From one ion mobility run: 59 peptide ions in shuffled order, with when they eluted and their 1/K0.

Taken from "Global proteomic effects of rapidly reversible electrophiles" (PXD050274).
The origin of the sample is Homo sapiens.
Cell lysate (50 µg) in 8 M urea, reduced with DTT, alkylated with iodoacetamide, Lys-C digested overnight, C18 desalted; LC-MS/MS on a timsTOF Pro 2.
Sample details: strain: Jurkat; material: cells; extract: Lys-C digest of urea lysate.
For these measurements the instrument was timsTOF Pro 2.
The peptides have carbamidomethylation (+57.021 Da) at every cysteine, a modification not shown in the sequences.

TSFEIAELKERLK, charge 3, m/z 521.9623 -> 1/K0 0.758, RT 31.2 min
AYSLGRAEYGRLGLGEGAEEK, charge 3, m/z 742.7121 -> 1/K0 0.954, RT 28.5 min
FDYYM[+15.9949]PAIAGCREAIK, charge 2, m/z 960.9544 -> 1/K0 1.160, RT 30.9 min
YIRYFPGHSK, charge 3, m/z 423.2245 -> 1/K0 0.725, RT 20.7 min
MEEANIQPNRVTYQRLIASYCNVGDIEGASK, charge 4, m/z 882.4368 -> 1/K0 0.888, RT 36.4 min
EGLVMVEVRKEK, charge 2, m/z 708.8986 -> 1/K0 0.992, RT 23.9 min
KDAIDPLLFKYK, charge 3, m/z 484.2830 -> 1/K0 0.802, RT 31.9 min
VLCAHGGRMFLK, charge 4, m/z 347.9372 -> 1/K0 0.707, RT 23.3 min
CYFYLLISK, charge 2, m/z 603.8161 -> 1/K0 0.917, RT 42.3 min
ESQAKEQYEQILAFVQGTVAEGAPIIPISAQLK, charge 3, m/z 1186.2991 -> 1/K0 1.130, RT 54.4 min
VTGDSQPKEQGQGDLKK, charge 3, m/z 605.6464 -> 1/K0 0.846, RT 13.1 min
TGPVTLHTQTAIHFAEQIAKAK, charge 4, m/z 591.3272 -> 1/K0 0.837, RT 34.5 min
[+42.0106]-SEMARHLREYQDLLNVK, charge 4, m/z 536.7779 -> 1/K0 0.828, RT 31.2 min
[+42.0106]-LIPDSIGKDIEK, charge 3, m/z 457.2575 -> 1/K0 0.762, RT 28.3 min
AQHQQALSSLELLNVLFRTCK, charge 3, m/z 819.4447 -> 1/K0 1.052, RT 45.5 min
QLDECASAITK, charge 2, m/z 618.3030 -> 1/K0 0.897, RT 22.6 min
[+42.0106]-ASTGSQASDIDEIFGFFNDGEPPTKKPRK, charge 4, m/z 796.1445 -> 1/K0 0.901, RT 43.7 min
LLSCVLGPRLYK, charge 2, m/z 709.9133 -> 1/K0 1.005, RT 32.7 min
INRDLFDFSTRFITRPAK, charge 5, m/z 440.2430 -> 1/K0 0.759, RT 36.1 min
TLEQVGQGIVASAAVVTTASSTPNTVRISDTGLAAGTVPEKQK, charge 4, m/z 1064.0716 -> 1/K0 1.252, RT 41.2 min
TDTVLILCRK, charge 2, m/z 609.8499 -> 1/K0 0.931, RT 27.5 min
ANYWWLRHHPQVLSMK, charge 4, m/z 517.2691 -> 1/K0 0.780, RT 31.0 min
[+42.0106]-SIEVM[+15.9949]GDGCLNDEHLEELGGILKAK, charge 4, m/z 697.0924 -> 1/K0 0.921, RT 33.6 min
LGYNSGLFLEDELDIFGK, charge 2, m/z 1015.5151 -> 1/K0 1.156, RT 51.2 min
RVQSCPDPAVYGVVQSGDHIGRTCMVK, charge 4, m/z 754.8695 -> 1/K0 0.960, RT 28.3 min
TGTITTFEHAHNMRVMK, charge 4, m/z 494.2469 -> 1/K0 0.756, RT 23.8 min
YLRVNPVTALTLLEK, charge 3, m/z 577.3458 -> 1/K0 0.878, RT 43.1 min
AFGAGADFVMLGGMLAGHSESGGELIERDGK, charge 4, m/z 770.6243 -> 1/K0 1.007, RT 43.7 min
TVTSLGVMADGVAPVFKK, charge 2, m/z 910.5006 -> 1/K0 1.197, RT 36.8 min
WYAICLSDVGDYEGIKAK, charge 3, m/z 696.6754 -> 1/K0 0.933, RT 39.1 min
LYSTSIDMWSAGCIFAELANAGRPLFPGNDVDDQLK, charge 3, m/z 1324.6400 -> 1/K0 1.171, RT 56.6 min
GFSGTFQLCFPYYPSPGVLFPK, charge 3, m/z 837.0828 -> 1/K0 1.037, RT 52.0 min
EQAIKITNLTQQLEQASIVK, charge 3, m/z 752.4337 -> 1/K0 1.014, RT 38.7 min
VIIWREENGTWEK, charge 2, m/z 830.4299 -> 1/K0 1.053, RT 30.3 min
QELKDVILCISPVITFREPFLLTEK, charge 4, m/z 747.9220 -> 1/K0 1.021, RT 49.1 min
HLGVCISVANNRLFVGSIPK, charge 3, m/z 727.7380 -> 1/K0 0.969, RT 36.2 min
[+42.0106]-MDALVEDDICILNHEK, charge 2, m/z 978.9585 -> 1/K0 1.195, RT 47.6 min
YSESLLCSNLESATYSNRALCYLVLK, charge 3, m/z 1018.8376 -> 1/K0 1.107, RT 44.4 min
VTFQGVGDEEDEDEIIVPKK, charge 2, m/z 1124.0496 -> 1/K0 1.218, RT 32.3 min
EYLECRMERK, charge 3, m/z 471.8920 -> 1/K0 0.712, RT 18.4 min
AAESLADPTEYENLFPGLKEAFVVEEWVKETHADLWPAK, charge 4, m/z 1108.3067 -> 1/K0 1.048, RT 54.4 min
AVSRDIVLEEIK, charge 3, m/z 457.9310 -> 1/K0 0.722, RT 30.0 min
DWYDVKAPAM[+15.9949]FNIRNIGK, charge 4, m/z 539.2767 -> 1/K0 0.841, RT 36.8 min
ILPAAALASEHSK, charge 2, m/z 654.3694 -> 1/K0 0.990, RT 26.2 min
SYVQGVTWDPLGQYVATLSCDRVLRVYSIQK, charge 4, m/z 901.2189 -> 1/K0 1.060, RT 47.1 min
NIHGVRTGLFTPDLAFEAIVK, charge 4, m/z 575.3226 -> 1/K0 0.867, RT 41.6 min
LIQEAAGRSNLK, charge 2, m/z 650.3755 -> 1/K0 0.952, RT 19.0 min
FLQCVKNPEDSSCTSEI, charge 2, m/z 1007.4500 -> 1/K0 1.125, RT 30.3 min
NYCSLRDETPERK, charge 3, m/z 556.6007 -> 1/K0 0.788, RT 18.0 min
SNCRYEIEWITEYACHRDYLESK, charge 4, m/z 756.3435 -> 1/K0 0.905, RT 36.4 min
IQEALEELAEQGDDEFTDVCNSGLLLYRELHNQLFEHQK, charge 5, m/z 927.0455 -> 1/K0 1.023, RT 53.1 min
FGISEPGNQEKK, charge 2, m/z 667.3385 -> 1/K0 0.961, RT 21.0 min
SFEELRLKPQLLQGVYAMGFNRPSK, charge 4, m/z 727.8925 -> 1/K0 0.982, RT 40.0 min
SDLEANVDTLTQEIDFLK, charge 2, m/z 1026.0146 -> 1/K0 1.197, RT 49.1 min
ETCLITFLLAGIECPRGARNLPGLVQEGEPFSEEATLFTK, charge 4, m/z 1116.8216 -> 1/K0 1.046, RT 54.1 min
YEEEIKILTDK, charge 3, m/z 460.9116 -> 1/K0 0.733, RT 29.4 min
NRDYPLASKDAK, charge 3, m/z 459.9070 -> 1/K0 0.736, RT 15.7 min
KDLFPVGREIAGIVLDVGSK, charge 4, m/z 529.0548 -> 1/K0 0.803, RT 45.3 min
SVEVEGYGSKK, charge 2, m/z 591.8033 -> 1/K0 0.884, RT 17.7 min